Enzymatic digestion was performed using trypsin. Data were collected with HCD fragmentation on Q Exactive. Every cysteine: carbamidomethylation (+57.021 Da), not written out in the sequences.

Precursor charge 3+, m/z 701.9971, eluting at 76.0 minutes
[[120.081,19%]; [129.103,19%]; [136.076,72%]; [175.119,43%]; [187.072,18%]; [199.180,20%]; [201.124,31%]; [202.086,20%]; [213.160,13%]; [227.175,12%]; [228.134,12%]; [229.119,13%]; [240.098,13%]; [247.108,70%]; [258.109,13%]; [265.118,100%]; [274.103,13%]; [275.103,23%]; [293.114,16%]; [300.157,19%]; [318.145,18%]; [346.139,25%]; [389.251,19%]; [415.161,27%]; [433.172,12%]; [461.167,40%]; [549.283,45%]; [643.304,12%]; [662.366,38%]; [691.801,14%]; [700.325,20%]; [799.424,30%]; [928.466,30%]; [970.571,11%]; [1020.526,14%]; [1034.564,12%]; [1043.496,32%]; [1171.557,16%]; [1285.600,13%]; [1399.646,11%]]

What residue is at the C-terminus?
The residue is arginine (R).

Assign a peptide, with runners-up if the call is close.
EYADIINNQDEHLCTIR
Confidence in the match: high
Alternative assignments: none found

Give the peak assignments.
* 175.119 = y1
* 389.251 = y3
* 549.283 = y4
* 662.366 = y5
* 799.424 = y6
* 928.466 = y7
* 1043.496 = y8
* 1171.557 = y9
* 1285.600 = y10
* 643.304 = y10^2
* 1399.646 = y11
* 700.325 = y11^2
* 293.114 = b2
* 275.103 = b2-H2O
* 346.139 = b3-H2O
* 461.167 = b4-H2O
* 265.118 = a2
* 187.072 = internal AD
* 199.180 = internal II-CO
* 201.124 = internal DI-CO
* 227.175 = internal II
* 228.134 = internal IN
* 229.119 = internal DI
* 300.157 = internal ADI
* 136.076 = Imm-Y

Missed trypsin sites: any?
Missed sites: 0.

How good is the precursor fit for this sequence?
The theoretical m/z is 701.9970, which gives an error of +0.2 ppm.

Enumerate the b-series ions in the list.
b2.